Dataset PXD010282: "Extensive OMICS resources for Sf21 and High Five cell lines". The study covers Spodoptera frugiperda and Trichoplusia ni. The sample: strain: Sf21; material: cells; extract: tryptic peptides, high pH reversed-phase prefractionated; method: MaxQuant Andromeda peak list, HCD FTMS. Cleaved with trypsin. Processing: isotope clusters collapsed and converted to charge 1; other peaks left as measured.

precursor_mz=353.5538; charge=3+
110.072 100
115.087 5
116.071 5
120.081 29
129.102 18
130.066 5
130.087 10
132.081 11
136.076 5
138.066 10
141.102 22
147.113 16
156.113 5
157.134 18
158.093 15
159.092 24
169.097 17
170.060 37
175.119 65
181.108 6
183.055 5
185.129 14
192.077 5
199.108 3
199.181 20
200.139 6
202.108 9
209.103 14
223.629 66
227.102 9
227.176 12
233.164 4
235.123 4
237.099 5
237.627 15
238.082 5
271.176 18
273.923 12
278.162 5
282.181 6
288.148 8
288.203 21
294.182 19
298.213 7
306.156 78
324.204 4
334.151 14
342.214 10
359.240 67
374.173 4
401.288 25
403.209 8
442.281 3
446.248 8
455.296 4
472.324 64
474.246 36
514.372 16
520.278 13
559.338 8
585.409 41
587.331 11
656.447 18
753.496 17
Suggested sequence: PAHPALLALR, secure
Modifications: none | Mass error: -0.1 ppm | Explained intensity: 66% | Cleavages seen: 8 of 9 | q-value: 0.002 | Neutral mass: 1057.640 Da | Specificity: one end was not made by the enzyme
Labelled peaks:
imm(H)	110.072
a2	141.102
int AL-CO	157.134
y1-NH3	158.093
b2	169.097
y1	175.119
int AH-CO	181.108
int AL	185.129
int LL-CO	199.181
b4^2+	202.108
int AH	209.103
int LL	227.176
b5^2+	237.627
y2-NH3	271.176
a3	278.162
int PAL	282.181
b3-H2O	288.148
y2	288.203
int ALL	298.213
b3	306.156
y3-NH3	342.214
y3	359.240
b4	403.209
a5	446.248
y4-NH3	455.296
y4	472.324
b5	474.246
a6	559.338
y5	585.409
b6	587.331
y6	656.447
y7	753.496